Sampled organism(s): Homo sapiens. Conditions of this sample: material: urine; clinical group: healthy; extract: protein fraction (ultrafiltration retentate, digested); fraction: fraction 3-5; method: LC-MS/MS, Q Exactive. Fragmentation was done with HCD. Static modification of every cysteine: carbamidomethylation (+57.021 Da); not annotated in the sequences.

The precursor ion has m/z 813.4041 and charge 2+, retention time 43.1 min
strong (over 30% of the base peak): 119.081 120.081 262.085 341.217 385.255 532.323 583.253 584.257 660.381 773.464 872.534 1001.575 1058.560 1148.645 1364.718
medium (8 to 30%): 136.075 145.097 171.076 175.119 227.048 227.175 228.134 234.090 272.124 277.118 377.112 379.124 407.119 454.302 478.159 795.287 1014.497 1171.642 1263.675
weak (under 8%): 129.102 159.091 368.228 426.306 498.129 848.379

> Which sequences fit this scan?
{"TCTDFEVIQFPLR": "99%"}

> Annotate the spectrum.
120.081,imm F
175.119,y1
234.090,a2
262.085,b2
277.118,internal FE
341.217,internal VIQ
368.228,y3-NH3
377.112,internal CTD
385.255,y3
478.159,b4
532.323,y4
660.381,y5
773.464,y6
872.534,y7
1001.575,y8
1148.645,y9
1263.675,y10
1364.718,y11

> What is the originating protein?
SPARC-like protein 1 (SPARCL1, Q14515), residues 514 to 526.

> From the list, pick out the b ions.
b2 and b4.

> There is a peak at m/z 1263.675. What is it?
The ion y10 gives the peak at m/z 1263.675; it corresponds to the last 10 residues (DFEVIQFPLR), charge 1+.

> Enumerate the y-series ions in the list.
y1, y3, y4, y5, y6, y7, y8, y9, y10 and y11.